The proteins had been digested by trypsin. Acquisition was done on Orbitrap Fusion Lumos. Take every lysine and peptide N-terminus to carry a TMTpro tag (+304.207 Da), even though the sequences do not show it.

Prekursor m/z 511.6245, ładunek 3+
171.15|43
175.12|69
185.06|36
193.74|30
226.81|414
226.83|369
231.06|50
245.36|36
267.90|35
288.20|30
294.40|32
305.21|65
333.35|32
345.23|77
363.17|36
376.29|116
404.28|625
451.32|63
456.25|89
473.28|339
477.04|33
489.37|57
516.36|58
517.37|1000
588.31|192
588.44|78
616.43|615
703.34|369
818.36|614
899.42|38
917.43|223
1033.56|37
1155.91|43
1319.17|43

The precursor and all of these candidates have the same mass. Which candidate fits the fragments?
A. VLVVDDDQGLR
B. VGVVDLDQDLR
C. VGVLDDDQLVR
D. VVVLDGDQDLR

Answer: A
The number of matched b and y ions is 11 for A, 3 for B, 2 for C and 5 for D.

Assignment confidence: firm
Peak annotations: 175.12 = y1; 231.06 = int(DD); 288.20 = y2; 305.21 = tag ion; 345.23 = y3; 376.29 = a1; 404.28 = b1; 456.25 = y4-NH3; 473.28 = y4; 489.37 = a2; 517.37 = b2; 588.31 = y5; 588.44 = a3; 616.43 = b3; 703.34 = y6; 818.36 = y7; 899.42 = y8-H2O; 917.43 = y8